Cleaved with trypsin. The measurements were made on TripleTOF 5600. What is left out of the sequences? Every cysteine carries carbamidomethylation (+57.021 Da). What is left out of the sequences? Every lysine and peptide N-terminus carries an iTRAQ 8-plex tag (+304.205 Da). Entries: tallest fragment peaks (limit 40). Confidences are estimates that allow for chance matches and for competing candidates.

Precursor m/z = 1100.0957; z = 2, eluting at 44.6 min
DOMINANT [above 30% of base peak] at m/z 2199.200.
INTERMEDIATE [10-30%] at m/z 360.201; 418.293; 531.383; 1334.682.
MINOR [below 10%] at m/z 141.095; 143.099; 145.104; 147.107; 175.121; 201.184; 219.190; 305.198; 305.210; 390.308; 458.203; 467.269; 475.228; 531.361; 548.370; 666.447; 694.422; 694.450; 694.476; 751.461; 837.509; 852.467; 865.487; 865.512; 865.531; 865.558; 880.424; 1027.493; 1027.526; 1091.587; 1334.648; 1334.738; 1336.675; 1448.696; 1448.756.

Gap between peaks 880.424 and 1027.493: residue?
The observed gap, 147.069, agrees with the residue mass of phenylalanine (F), 147.068.

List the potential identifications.
1) ILYGNPPIFIYEN[Deamidated]GQR - 0.95

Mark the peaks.
| m/z | ion |
|---|---|
| 175.121 | y1 |
| 360.201 | y3 |
| 475.228 | y4 |
| 880.424 | y7 |
| 1027.493 | y8 |
| 1334.682 | y11 |
| 1448.696 | y12 |
| 418.293 | b1 |
| 531.383 | b2 |
| 694.450 | b3 |
| 751.461 | b4 |
| 865.512 | b5 |
| 458.203 | y4-NH3 |
| 390.308 | a1 |
| 666.447 | a3 |
| 1091.587 | prec-NH3^2 |

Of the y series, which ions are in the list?
y1, y3, y4, y7, y8, y11 and y12.

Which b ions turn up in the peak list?
b1, b2, b3, b4 and b5.

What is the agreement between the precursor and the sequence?
By calculation the m/z is 1100.0912, which means an error of +4.1 ppm.